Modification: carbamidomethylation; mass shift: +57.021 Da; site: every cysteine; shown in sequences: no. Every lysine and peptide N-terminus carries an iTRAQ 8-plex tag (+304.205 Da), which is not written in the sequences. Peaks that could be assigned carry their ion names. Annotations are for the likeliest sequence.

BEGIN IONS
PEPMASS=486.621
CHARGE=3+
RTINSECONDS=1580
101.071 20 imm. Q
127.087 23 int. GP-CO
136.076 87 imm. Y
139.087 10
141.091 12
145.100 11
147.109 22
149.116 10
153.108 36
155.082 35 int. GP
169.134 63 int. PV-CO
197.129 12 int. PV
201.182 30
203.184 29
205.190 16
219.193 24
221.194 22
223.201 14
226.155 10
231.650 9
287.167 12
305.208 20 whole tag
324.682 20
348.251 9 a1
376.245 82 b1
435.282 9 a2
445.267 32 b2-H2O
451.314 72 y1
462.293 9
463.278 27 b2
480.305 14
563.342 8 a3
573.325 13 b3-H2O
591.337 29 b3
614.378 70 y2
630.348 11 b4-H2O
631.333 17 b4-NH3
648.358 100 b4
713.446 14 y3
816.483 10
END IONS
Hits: {"ASQGPVYK": "99%"}
Modifications: only the fixed ones; Theoretical neutral mass: 1456.8499 Da; Matched intensity: 70%; Measured neutral mass: 1456.841 Da

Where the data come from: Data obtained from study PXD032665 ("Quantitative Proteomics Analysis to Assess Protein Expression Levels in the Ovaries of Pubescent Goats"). Organism: Capra hircus. Sample conditions: strain: Anhui white goat; material: ovary; itraq mix: prepubertal and pubertal ovaries. Protein digestion was performed with trypsin. Note that the instrument was Q Exactive HF.